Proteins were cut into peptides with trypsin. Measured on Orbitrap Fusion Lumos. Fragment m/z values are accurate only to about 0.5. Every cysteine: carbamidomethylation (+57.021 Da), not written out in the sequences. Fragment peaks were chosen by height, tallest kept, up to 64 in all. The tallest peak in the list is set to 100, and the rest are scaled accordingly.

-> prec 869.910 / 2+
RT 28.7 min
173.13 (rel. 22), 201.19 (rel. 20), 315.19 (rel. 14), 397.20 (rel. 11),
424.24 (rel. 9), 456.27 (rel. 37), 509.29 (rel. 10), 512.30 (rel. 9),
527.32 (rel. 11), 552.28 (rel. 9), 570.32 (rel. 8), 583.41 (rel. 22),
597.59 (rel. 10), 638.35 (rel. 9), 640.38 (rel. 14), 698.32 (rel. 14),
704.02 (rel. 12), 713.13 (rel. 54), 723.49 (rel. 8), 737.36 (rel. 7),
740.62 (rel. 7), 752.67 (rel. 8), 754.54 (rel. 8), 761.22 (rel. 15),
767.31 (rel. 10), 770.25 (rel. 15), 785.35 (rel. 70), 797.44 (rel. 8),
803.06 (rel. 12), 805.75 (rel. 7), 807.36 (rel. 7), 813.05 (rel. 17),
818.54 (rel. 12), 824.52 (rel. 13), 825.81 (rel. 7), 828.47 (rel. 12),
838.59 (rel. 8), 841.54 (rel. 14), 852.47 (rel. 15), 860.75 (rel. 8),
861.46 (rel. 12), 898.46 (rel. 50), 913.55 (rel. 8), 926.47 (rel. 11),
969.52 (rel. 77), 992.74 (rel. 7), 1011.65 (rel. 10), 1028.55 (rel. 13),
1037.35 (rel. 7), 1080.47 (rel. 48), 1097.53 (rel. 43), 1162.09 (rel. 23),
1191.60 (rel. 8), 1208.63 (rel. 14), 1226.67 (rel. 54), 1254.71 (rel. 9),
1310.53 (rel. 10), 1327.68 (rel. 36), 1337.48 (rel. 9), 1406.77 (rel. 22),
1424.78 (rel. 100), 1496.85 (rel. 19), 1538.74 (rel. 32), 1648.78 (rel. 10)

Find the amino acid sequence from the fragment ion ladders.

The precursor has m/z 869.910 and charge 2+, which gives a neutral mass of 1737.805 Da.

Here is the y series, read from the C-terminus and starting from water plus a proton (19.018):
y(n) 397.20: +378.18 = a stretch of undetermined residues
y(n) 512.30: +115.10 = D
y(n) 583.41: +71.11 = A
y(n) 698.32: +114.91 = D
y(n) 785.35: +87.03 = S
y(n) 898.46: +113.11 = L/I
y(n) 969.52: +71.06 = A
y(n) 1097.53: +128.01 = K/Q
y(n) 1226.67: +129.14 = E
y(n) 1327.68: +101.01 = T
y(n) 1424.78: +97.10 = P
y(n) 1538.74: +113.96 = N
Going from the last y ion to the whole peptide (MH+): 200.07 = a gap that could be A + E, or L/I + S, or T + V

b series, N-terminal end first, starting from the mass of a proton (1.007):
b2 201.19: +200.18 = a gap that could be A + E, or L/I + S, or T + V
b3 315.19: +114.00 = N
b(n) 841.54: +526.35 = a stretch of undetermined residues

Putting the steps together: <gap 200.18>NPTE(K/Q)ALSDAD<gap 378.18>. This is not a full sequence. Read L as L or I.

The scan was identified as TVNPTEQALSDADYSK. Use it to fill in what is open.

TV weighs 200.116, for the gap of 200.18.
YSK weighs 378.190, for the gap of 378.18.
Peptide mass: 1737.806 Da (calculated).

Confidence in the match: 99%
Fragment assignments: 1424.78 y13; 969.52 y9; 785.35 y7; 713.13 y13^2; 1226.67 y11; 898.46 y8; 1097.53 y10; 1327.68 y12; 1538.74 y14; 583.41 y5; 1406.77 y13-H2O; 173.13 a2; 201.19 b2; 770.25 y14^2 or b7; 841.54 b8; 1208.63 y11-H2O; 315.19 b3; 698.32 y6; 824.52 b8-NH3; 704.02 y13-H2O^2; 397.20 y3; 1310.53 y12-NH3; 767.31 y7-H2O; 512.30 y4